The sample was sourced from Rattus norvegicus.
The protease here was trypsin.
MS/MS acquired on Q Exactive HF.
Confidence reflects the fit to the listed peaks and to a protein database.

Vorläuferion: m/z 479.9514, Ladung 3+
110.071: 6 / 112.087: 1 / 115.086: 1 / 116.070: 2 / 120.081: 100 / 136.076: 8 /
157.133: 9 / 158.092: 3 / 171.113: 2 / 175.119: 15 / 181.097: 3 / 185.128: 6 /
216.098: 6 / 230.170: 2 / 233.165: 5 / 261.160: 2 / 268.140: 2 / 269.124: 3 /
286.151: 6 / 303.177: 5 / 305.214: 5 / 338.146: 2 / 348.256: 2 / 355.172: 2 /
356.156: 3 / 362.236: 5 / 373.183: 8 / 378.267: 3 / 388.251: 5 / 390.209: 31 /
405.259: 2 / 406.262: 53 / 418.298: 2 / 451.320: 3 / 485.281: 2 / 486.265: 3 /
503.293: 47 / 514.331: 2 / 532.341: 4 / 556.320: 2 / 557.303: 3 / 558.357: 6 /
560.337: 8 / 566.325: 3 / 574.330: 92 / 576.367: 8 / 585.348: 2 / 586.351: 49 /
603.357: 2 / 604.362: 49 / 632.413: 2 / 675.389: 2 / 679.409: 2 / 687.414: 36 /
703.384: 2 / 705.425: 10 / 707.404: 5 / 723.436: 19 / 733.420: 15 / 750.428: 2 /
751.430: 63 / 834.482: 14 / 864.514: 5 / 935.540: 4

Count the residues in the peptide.
Peptide length = 10 residues.

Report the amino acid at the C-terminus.
Arginine, R.

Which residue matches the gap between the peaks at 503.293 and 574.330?
That is a gap of 71.037, so it matches alanine (A) (residue mass 71.037).

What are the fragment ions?
y1 175.12, y2 303.18, y3 390.21, y4 503.29, y5 574.33, y6 687.41, y7 834.48, b1 406.26, b3 604.36, b4 751.43, b5 864.51, y1-NH3 158.09, y2-NH3 286.15, y3-NH3 373.18, y4-H2O 485.28, y4-NH3 486.27, y5-H2O 556.32, y5-NH3 557.30, b3-H2O 586.35, b4-H2O 733.42, a1 378.27, a3 576.37, a4 723.44, int(LA-CO) 157.13, int(LA) 185.13, int(SQ) 216.10, int(FL-CO) 233.17, int(FL) 261.16, Imm-R-NH3 112.09, Imm-F 120.08, whole tag 305.21

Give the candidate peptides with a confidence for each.
* (tmtpro)-TPTFLALSQR (0.99)

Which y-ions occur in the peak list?
y1, y2, y3, y4, y5, y6 and y7.

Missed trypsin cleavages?
The peptide contains none.

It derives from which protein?
NACHT and WD repeat domain containing 2 (Nwd2, A0A0G2JZT1), residues 1630 to 1639.